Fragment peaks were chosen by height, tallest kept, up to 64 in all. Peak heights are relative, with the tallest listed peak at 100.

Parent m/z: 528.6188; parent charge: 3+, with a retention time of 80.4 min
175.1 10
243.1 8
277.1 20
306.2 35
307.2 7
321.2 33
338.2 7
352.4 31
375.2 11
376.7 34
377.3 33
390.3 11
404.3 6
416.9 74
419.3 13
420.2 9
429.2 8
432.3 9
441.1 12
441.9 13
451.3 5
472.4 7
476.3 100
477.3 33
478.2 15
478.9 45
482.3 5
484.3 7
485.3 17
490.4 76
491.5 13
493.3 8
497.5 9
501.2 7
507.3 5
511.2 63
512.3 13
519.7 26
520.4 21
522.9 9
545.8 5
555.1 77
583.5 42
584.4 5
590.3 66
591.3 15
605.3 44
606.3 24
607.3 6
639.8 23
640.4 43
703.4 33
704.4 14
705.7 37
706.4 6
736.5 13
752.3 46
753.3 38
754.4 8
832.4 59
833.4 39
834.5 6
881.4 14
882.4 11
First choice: (+304.21)-VGEIEFEGLMR (prob. 0.99)
Calculated monoisotopic mass: 1582.8350 Da | Error: -0.3 ppm | Explained intensity: 60% | Bond coverage: 9 of 10 | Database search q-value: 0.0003 | Species: Homo sapiens | Residues whose order the peaks leave open: G2-E3
Peak labels:
y_1 175.1
y_2 306.2
y_6 2+ 376.7
b_1 404.3
b_5 2+ 416.9
y_3 419.3
y_7-H2O 2+ 432.3
y_7 2+ 441.1
y_4 476.3
y_4 iso1 477.3
b_6 2+ 490.4
p-H2O 3+ 522.9
b_7-H2O 2+ 545.8
b_7 2+ 555.1
b_8 2+ 583.5
b_3 590.3
b_3 iso1 591.3
y_5 605.3
b_9 2+ 639.8
b_4 703.4
b_4 iso1 704.4
b_10 2+ 705.7
y_6 752.3
b_5 832.4
b_5 iso1 833.4
y_7 881.4

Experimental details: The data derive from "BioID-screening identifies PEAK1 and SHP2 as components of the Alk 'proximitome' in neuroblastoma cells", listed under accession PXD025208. Biological source: Homo sapiens. Peptides were generated by digestion with trypsin. MS instrument: Orbitrap Fusion Lumos | fragmentation: CID. Fragments were measured at unit resolution, so match them within 0.5 m/z.